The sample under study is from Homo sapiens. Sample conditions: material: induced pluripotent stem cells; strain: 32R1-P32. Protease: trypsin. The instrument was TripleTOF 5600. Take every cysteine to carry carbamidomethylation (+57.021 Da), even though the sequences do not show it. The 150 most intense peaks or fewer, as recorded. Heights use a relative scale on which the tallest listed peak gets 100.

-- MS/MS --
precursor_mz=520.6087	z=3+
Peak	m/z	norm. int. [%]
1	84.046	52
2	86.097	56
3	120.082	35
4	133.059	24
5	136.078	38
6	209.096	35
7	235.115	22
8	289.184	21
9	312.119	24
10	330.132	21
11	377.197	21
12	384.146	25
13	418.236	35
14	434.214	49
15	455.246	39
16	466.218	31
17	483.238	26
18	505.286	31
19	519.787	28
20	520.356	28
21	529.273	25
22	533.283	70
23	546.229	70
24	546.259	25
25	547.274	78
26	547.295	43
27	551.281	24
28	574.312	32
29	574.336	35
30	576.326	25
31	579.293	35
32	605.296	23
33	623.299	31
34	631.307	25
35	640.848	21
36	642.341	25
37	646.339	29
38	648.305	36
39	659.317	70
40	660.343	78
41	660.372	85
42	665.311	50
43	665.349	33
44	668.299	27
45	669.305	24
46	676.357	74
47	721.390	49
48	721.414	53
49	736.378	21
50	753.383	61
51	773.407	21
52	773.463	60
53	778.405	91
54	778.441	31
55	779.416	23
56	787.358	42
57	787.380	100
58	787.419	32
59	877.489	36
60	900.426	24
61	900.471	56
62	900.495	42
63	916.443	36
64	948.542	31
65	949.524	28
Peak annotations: y3 289.184; y4 418.236; y5 547.274; y6 660.343; y10²⁺ 576.326; y11²⁺ 640.848; y12²⁺ 676.357; b2 209.096; b5 546.229; b6 659.317; b7 787.380; b8 900.471; y5-H2O 529.273; y6-H2O 642.341; a1 84.046; EEA-H2O internal 312.119; EEA internal 330.132; Imm-L/I 86.097
Top candidate: [Gln->pyro-Glu]-QPAEHLQLLEEAAK
P(correct): 99%
Molecular formula: C69H110N18O23 | Share of listed intensity explained: 34% | Bonds covered: 10 of 13 | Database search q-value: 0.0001 | Protein match: DNA replication licensing factor MCM5 (MCM5, P33992) | Species: Homo sapiens | Neutral mass: 1558.804 Da | Order not shown by the fragments: Q1-P2, A12-K14